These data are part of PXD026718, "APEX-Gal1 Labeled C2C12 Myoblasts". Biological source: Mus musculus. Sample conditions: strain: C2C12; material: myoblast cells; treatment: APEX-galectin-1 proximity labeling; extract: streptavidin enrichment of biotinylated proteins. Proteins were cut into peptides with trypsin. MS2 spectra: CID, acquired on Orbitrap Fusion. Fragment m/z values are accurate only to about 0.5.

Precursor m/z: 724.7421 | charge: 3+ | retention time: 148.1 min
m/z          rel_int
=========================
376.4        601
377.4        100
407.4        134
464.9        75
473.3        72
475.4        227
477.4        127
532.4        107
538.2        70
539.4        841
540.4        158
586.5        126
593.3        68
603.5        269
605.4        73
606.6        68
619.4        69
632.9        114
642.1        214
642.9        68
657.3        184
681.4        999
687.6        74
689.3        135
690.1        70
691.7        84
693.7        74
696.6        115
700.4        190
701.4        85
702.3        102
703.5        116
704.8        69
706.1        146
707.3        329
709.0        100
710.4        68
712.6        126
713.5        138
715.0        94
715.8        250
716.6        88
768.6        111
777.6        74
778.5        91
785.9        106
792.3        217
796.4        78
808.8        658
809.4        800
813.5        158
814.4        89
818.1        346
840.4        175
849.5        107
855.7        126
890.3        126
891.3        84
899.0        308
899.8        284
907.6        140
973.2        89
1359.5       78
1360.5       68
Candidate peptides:
#1 VLAFTSVGDGPLSDPIQVK[TMT6plex], confident
Modified residues: a TMT 6/10/11-plex tag on K19 | Molecular formula: C96[13C]4H163N22[15N]O30 | Error: +0.2 ppm | Matched intensity: 25% | Bond coverage: 8 of 18 | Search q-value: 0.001 | Protein match: Receptor-type tyrosine-protein phosphatase S (Ptprs, B0V2N1) | Residues: 488-506 | Protein's organism: Mus musculus | Precursor neutral mass: 2171.204 Da
Annotation: 376.4 y1+, 377.4 y1+ isotope, 407.4 y5++, 464.9 y6++, 475.4 y2+, 532.4 b5+, 586.5 y3-NH3+, 603.5 y3+, 619.4 b6+, 642.1 y10++, 700.4 b7-H2O+, 701.4 b7-H2O+ isotope, 777.6 y13++, 813.5 y5+, 814.4 y5+ isotope, 849.5 b17++, 899.0 b18++